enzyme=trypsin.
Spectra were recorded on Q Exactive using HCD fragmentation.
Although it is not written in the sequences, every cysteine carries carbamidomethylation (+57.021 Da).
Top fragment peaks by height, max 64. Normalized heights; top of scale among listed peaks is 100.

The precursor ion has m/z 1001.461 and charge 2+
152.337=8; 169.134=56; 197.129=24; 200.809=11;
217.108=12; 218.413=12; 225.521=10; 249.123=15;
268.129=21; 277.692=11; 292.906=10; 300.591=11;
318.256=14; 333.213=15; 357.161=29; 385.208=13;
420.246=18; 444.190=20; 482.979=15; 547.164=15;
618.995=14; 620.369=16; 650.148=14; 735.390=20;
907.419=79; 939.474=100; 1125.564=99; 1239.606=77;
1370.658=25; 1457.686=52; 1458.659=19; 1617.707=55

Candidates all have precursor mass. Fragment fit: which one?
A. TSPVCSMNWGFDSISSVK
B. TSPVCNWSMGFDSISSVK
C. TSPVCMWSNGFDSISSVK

Result: A, TSPVCSMNWGFDSISSVK. b and y ions matched in the spectrum: 12 for A, 9 for B and 9 for C.

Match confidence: very strong, 99%
Peaks accounted for: [(169.134, "int. PV-28"), (197.129, "int. PV"), (268.129, "b(3)-18"), (333.213, "y(3)"), (357.161, "int. PVC"), (385.208, "b(4)"), (420.246, "y(4)"), (444.190, "int. SPVC"), (620.369, "y(6)"), (735.390, "y(7)"), (907.419, "y(16)^2"), (939.474, "y(9)"), (1125.564, "y(10)"), (1239.606, "y(11)"), (1370.658, "y(12)"), (1457.686, "y(13)"), (1617.707, "y(14)")]